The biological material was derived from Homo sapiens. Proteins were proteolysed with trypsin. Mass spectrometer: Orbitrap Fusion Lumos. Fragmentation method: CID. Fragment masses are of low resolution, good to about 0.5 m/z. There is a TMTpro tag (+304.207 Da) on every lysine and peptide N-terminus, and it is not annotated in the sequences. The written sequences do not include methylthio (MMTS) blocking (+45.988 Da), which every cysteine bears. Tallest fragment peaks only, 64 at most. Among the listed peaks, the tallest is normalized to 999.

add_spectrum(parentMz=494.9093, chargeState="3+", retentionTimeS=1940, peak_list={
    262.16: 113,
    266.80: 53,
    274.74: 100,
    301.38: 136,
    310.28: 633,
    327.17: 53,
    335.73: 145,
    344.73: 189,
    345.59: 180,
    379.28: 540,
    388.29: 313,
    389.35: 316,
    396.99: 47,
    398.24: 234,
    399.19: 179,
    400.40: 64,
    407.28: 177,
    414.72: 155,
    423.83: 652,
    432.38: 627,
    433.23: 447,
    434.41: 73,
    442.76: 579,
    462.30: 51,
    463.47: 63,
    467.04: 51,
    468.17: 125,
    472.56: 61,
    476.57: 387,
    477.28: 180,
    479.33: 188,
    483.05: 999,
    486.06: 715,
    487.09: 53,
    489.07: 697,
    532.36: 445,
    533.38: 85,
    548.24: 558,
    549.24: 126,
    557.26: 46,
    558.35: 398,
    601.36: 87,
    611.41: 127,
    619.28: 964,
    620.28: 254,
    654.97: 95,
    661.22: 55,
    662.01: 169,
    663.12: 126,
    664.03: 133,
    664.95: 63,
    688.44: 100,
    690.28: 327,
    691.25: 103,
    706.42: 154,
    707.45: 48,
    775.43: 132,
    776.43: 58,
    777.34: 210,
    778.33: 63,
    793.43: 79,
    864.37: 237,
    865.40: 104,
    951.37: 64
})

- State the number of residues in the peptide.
  Its length is 11 residues.

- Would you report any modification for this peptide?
  The answer is no.

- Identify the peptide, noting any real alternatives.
  QVSSSAACHSR, 99%

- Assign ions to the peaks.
  y2 (262.16) | y4++ (274.74) | y5++ (310.28) | b5-H2O++ (388.29) | y7++ (389.35) | y3 (399.19) | b6-H2O++ or y8-H2O++ (423.83) | y9++ (476.57) | precursor-H2O+++ (489.07) | b2 (532.36) | b2 13C (533.38) | y4 (548.24) | y4 13C (549.24) | b3-H2O (601.36) | b9++ (611.41) | y5 (619.28) | y5 13C (620.28) | b10++ (654.97) | b4-H2O (688.44) | y6 (690.28) | y6 13C (691.25) | b4 (706.42) | b4 13C (707.45) | b5-H2O (775.43) | y7 (777.34) | y7 13C (778.33) | b5 (793.43) | y8 (864.37) | y8 13C (865.40) | y9 (951.37)

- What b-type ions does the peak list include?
  b2, b4, b5, b9 and b10.